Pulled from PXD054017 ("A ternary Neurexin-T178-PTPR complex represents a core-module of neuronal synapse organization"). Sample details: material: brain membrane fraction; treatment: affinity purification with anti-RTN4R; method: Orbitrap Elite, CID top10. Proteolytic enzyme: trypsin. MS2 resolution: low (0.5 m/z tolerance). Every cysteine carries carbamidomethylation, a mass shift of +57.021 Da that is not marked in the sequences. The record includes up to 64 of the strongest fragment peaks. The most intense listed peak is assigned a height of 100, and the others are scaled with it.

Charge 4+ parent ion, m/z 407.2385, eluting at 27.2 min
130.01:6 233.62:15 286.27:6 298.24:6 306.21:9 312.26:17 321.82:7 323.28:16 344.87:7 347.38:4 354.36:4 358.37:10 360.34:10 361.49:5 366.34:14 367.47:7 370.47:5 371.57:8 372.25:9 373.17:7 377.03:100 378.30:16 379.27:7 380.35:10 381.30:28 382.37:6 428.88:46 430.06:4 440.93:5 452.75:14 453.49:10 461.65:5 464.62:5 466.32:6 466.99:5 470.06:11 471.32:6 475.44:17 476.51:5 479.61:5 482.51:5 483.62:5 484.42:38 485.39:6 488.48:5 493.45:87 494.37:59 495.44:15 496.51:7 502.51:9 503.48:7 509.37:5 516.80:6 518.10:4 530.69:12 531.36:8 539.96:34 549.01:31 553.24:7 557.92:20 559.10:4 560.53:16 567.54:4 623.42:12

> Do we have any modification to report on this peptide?
None.

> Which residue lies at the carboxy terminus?
That is lysine (K).

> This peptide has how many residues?
Its length is 13 residues.

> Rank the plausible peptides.
ELRIEETNRPLKK
ID confidence: high

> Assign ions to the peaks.
378.30 -> y6^2+, 381.30 -> b3-H2O or b9^3+, 428.88 -> y7^2+, 493.45 -> y8^2+ or b8^2+, 557.92 -> y9^2+, 623.42 -> y5-H2O or b5-H2O

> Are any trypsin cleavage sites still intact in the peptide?
It contains 2, located after R3 and K12.

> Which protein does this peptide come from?
Traf2 and NCK-interacting protein kinase (Tnik, P83510, Mus musculus), residues 776 to 788 (other genes whose proteins hold it: 1).

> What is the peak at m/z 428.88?
The peak at m/z 428.88 comes from y7^2+, that is, the last 7 residues (TNRPLKK), charge 2+.